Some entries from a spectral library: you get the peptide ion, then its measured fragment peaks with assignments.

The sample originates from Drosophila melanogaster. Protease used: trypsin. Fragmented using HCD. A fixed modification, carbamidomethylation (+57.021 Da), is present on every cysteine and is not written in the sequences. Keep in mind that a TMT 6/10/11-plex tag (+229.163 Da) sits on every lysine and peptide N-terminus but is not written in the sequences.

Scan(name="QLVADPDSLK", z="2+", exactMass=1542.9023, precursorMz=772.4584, mz_array=[110.072, 159.133, 173.150, 176.160, 185.165, 186.153, 188.160, 188.166, 200.103, 213.088, 213.160, 227.861, 229.168, 230.171, 242.151, 247.197, 248.181, 300.120, 330.235, 357.227, 358.230, 367.198, 376.277, 385.209, 443.319, 470.331, 471.314, 489.362, 530.279, 542.389, 558.383, 559.310, 570.383, 574.378, 575.383, 576.394, 630.348, 633.358, 634.355, 641.421, 641.464, 674.394, 684.465, 691.421, 739.419, 755.446, 756.448, 763.455, 770.463, 788.474, 886.473, 903.502, 968.527, 974.539, 1027.570, 1055.562, 1073.608, 1168.647, 1186.696, 1297.725, 1367.780, 1385.789, 1388.804, 1389.793], intensity_array=[2, 2, 5, 6, 1, 3, 5, 1, 2, 3, 2, 1, 2, 64, 1, 5, 2, 3, 21, 1, 60, 1, 32, 2, 12, 1, 46, 8, 3, 7, 2, 2, 31, 2, 2, 45, 5, 2, 3, 14, 1, 2, 2, 4, 4, 1, 75, 2, 5, 100, 1, 10, 10, 14, 1, 2, 9, 1, 5, 1, 1, 11, 3, 7], ion=["", "", "", "", "int(LV-CO)", "", "", "", "", "int(DP)", "int(LV)", "", "", "intact tag", "", "", "", "int(PDS)", "a1", "", "b1", "", "y1", "", "a2", "", "b2", "y2", "", "a3", "y3-H2O", "", "b3", "", "", "y3", "", "", "", "b4", "", "y4-NH3", "", "y4", "b5-NH3", "", "b5", "parent-H2O^2", "y5-H2O", "y5", "y6-NH3", "y6", "b7", "y7", "a8", "b8", "y8", "b9", "y9", "", "", "", "", ""])
P(correct): 99%

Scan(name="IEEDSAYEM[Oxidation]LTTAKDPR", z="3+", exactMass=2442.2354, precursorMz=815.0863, mz_array=[110.072, 112.087, 115.087, 116.071, 120.081, 136.076, 140.082, 153.102, 158.093, 175.119, 176.160, 188.160, 195.113, 213.124, 230.170, 254.161, 255.145, 272.172, 315.259, 343.255, 361.221, 376.276, 425.252, 444.303, 472.298, 544.330, 573.347, 599.327, 601.341, 645.380, 702.351, 716.369, 746.428, 771.373, 785.391, 790.416, 794.090, 797.399, 798.453, 803.400, 846.444, 856.426, 859.511, 874.438, 921.457, 942.548, 997.534, 1009.506, 1019.059, 1020.010, 1037.501, 1046.040, 1054.547, 1055.048, 1071.590, 1087.044, 1112.065, 1166.542, 1249.578, 1392.727, 1393.725, 1766.839, 1950.963, 1954.961], intensity_array=[5, 3, 2, 2, 3, 11, 3, 1, 3, 27, 2, 1, 1, 2, 23, 3, 7, 100, 4, 6, 2, 2, 2, 1, 4, 2, 1, 8, 3, 3, 5, 9, 3, 2, 2, 2, 2, 2, 2, 5, 2, 1, 2, 10, 2, 3, 1, 2, 2, 2, 4, 1, 7, 22, 2, 2, 2, 4, 2, 2, 2, 1, 2, 1], ion=["", "immonium R-NH3", "", "", "", "immonium Y", "", "", "y1-NH3", "y1", "", "", "", "", "intact tag", "y2-H2O", "y2-NH3", "y2", "a1", "b1", "", "", "", "a2", "b2", "int(AKD)", "a3", "", "b3", "int(TAKD)", "", "b4", "", "", "b5-H2O", "", "", "", "", "b5", "a6", "b6-H2O", "", "b6", "", "", "", "a7", "", "", "b7", "", "", "", "", "", "", "b8", "b9-CH4SO", "", "", "", "", ""])
P(correct): 99%